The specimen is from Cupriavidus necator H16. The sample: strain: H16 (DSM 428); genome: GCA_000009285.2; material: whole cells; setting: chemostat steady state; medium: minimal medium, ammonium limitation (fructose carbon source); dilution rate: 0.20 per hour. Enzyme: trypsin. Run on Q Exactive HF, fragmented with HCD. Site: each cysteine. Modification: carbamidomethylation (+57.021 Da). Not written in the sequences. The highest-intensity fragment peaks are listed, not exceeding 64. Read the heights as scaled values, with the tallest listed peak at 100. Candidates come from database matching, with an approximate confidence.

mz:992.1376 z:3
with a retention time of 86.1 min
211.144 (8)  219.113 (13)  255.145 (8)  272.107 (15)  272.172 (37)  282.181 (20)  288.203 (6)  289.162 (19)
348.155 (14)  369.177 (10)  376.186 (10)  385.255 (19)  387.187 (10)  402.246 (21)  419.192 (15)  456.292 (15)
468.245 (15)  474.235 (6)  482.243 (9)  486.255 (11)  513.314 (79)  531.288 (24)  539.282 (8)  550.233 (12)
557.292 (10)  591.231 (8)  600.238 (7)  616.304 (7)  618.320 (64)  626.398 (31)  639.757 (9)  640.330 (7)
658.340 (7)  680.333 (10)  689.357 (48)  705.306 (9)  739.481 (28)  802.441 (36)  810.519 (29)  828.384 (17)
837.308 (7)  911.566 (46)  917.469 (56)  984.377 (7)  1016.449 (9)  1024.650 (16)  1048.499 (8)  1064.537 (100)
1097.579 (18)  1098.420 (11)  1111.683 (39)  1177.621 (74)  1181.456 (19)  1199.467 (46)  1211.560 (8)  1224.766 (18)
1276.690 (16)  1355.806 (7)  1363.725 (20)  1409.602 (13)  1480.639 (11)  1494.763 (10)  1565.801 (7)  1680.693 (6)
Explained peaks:
211.144	internal-PI
219.113	b2
282.181	internal-PIA
289.162	y2
348.155	b3
376.186	internal-LFD
402.246	y3
419.192	b4
531.288	y4
550.233	b5
618.320	y5
689.357	y6
802.441	y7
837.308	b8
917.469	y8
984.377	b9
1064.537	y9
1098.420	b10
1177.621	y10
1181.456	b11-H2O
1199.467	b11
1276.690	y11
1363.725	y12
1409.602	b13
1480.639	b14
1494.763	y13
1565.801	y14
1680.693	b16-H2O
Interpretation: FAEAMGDDFNTPIAMSVLFDLASEINR
Certainty: firm
Calculated mass: 2973.3888 Da | Mass error: +0.7 ppm | Matched intensity: 54% | Protein: Cysteine--tRNA ligase (cysS, Q0KCA9) | Position in protein: 348-374 | Taxon: Cupriavidus necator | Order not shown by the fragments: F1-A2, G6-D8, P12-I13, N26-R27
Probable second peptide in the scan: GLDTVATGDFAYYDQMLSLTALLGALPR (3+, m/z 991.51): y2 272.172, y3 385.255, b4 387.187, y4 456.292, b5 486.255, y5 513.314, b6 557.292, y6 626.398, b7 658.340, y7 739.481, y8 810.519, y9 911.566, y10 1024.650, b11 1048.499, y11 1111.683, b12 1211.560, y12 1224.766, y13 1355.806